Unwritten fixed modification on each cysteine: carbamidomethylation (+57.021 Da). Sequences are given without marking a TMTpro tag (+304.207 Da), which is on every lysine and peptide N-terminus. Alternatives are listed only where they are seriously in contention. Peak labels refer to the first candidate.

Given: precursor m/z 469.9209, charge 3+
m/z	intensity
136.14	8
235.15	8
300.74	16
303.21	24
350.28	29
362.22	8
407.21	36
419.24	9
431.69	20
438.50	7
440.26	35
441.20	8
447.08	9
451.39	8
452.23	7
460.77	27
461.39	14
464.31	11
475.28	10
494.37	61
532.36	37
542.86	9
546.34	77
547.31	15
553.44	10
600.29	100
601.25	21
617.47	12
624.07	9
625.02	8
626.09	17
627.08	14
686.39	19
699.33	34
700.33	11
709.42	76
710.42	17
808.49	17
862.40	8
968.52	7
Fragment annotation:
  136.14 imm(Y)
  300.74 y4++
  303.21 y2+
  350.28 y5++
  362.22 b1+
  431.69 y6++
  440.26 y3+
  441.20 y3+ M+1
  464.31 parent-H2O+++
  475.28 b2+
  546.34 b3+
  547.31 b3+ M+1
  553.44 b7++
  600.29 y4+
  601.25 y4+ M+1
  617.47 b8++
  699.33 y5+
  700.33 y5+ M+1
  709.42 b4+
  710.42 b4+ M+1
  808.49 b5+
  862.40 y6+
  968.52 b6+
Potential peptides:
1. GLAYVCHQR | 0.99
PTMs: only the fixed ones; Calculated mass: 1406.7413 Da; Precursor error: -0.3 ppm; Backbone bonds with an ion: 8 of 8; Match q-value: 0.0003; Protein: Glutamine--tRNA ligase (QARS1, P47897); Position in protein: 353-361; Taxon: Homo sapiens

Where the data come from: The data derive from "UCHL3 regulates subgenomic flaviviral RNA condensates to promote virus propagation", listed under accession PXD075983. Species of origin: Homo sapiens. Sample conditions: strain: HEK293; material: streptavidin pulldown of cell lysate; extract: biotinylated proteins (BASU proximity labelling, streptavidin enrichment); mixed conditions: ZIKV sfRNA-BoxB or control RNA motif, Zika virus or mock infection. The peptides come from proteins digested with trypsin. The measurements used Q Exactive HF as the mass spectrometer and CID for fragmentation. Fragment masses are of low resolution, good to about 0.5 m/z.